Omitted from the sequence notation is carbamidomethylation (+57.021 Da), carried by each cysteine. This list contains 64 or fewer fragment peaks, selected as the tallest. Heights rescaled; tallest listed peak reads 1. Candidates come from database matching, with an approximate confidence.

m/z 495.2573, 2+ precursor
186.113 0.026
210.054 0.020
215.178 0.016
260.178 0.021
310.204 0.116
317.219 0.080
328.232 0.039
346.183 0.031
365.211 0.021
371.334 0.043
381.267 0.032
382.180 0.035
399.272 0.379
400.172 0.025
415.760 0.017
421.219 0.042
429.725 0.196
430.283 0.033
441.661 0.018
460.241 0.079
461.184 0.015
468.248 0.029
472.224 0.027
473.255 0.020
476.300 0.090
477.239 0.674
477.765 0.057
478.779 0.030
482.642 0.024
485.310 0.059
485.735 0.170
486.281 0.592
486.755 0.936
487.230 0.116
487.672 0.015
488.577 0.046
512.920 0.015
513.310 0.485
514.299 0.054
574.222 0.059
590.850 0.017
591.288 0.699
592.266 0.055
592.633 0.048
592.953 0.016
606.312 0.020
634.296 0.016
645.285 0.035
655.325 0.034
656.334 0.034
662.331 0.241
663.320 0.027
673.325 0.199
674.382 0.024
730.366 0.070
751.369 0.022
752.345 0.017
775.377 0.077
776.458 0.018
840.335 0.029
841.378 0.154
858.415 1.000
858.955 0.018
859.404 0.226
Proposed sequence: ITIANCGQL (very high)
Modified residues: only the fixed ones | Monoisotopic mass: 988.5012 Da | Precursor error: -1.1 ppm | Cleavages seen: 7 of 8 | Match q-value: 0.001 | Precursor neutral mass: 988.500 Da | Residues whose order the peaks leave open: I1-T2
Ions assigned:
775.377	y7
328.232	b3
399.272	b4
513.310	b5
673.325	b6
730.366	b7
858.415	b8
574.222	y5-NH3
645.285	y6-NH3
859.404	y8-NH3
310.204	b3-H2O
381.267	b4-H2O
655.325	b6-H2O
656.334	b6-NH3
841.378	b8-NH3
485.310	a5
486.755	precursor-NH3 2+

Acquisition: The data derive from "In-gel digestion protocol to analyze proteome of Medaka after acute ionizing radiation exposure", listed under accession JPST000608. Adult wild-type Medaka were either sham-exposed or acutely exposed to 0.5 Gy of caesium-137 gamma radiation, then dissected 24 h later into carcasses, organs and intestines. Tissue proteomes were compared by SDS-PAGE lane fractionation, in-gel tryptic digestion and LC-MS/MS to find radiation-responsive proteins. The protein sample was treated with trypsin for digestion.